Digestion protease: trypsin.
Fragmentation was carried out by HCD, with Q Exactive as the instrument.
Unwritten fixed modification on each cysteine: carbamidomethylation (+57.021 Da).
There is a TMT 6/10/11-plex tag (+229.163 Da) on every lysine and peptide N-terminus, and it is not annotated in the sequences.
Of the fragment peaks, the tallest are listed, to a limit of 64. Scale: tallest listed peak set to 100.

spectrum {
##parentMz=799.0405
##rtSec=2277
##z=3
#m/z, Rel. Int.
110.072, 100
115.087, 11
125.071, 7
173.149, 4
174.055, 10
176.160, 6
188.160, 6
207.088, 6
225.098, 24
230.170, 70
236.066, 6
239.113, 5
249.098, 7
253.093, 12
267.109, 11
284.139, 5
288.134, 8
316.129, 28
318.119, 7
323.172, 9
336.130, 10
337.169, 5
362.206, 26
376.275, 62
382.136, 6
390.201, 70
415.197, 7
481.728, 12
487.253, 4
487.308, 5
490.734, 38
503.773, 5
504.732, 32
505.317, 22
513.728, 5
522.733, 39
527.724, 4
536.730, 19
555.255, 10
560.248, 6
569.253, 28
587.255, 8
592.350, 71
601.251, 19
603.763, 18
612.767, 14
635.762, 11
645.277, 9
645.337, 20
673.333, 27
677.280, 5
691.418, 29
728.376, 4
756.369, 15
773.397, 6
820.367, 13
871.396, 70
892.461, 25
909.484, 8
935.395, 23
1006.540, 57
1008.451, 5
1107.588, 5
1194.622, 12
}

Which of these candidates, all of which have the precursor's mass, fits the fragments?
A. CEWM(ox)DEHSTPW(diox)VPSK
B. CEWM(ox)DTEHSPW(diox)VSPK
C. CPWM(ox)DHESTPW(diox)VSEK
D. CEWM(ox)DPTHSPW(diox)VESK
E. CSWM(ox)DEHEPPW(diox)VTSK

Choice C, CPWM(ox)DHESTPW(diox)VSEK. Matched b and y ions: 2 for A, 2 for B, 16 for C, 7 for D and 2 for E.

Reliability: 0.90
Fragment matches: H immonium (110.072); internal DH-CO (225.098); tag ion (230.170); internal HE-CO (239.113); internal HE-H2O (249.098); internal DH (253.093); internal HE (267.109); internal PW (284.139); internal PW(diox)-CO (288.134); internal PW(diox) (316.129); a1 (362.206); y1 (376.275); internal DHE (382.136); b1 (390.201); internal PW(diox)V (415.197); b2 (487.253); y2-H2O (487.308); y6²⁺ (503.773); y2 (505.317); b6-H2O²⁺ (527.724); b6²⁺ (536.730); y3 (592.350); b7²⁺ (601.251); b8-H2O²⁺ (635.762); a3 (645.337); b3 (673.333); y4 (691.418); b4-CH4SO (756.369); b4 (820.367); b5-CH4SO (871.396); y5-NH3 (892.461); y5 (909.484); b5 (935.395); y6 (1006.540); b6-CH4SO (1008.451); y7 (1107.588); y8 (1194.622)